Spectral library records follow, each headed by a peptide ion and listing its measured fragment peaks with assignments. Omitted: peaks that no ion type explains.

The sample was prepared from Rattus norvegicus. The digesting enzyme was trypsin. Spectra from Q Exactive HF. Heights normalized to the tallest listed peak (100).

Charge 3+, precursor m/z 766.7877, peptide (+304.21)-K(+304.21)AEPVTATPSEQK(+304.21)
305.215 6% intact tag
451.320 19% y1+
562.352 4% y2-NH3+
579.380 15% y2+
708.422 10% y3+
737.387 4% y11-NH3++
737.517 11% b1+
795.454 16% y4+
808.554 9% b2+
892.506 100% y5+
909.601 8% a3+
937.597 57% b3+
993.554 18% y6+
1034.650 11% b4+
1064.592 9% y7+
1105.723 16% a5+
1133.718 37% b5+
1165.640 11% y8+
1206.769 4% a6+
1216.756 14% b6-H2O+
1234.766 33% b6+
1277.808 6% a7+
1287.792 16% b7-H2O+
1305.802 39% b7+
1361.756 11% y10+
1378.860 10% a8+
1388.840 15% b8-H2O+
1406.851 40% b8+
2298.349 26% precursor+
Chance of being right: 99%